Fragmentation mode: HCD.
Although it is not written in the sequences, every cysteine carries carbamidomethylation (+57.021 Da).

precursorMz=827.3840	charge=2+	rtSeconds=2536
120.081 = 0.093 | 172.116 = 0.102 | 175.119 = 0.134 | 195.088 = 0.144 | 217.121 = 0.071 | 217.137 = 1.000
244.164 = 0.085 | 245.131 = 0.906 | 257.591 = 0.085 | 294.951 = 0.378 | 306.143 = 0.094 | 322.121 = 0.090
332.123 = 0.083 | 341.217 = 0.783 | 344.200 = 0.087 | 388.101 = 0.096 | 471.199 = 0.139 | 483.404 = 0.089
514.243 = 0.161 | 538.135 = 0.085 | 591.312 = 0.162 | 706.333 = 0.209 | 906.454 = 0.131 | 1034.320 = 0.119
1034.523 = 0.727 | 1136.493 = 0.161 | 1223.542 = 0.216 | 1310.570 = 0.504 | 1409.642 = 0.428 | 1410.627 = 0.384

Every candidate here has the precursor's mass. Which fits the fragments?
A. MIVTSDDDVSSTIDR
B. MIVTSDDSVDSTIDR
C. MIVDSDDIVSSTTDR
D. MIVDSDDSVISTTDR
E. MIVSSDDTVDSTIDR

Choice E, MIVSSDDTVDSTIDR. How many b and y ions match? 6 for A, 7 for B, 5 for C, 5 for D and 10 for E.

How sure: 99%
Assigned peaks: 175.119 = y1; 591.312 = y5; 706.333 = y6; 906.454 = y8; 1136.493 = y10; 1223.542 = y11; 1310.570 = y12; 1409.642 = y13; 245.131 = b2; 344.200 = b3; 217.137 = a2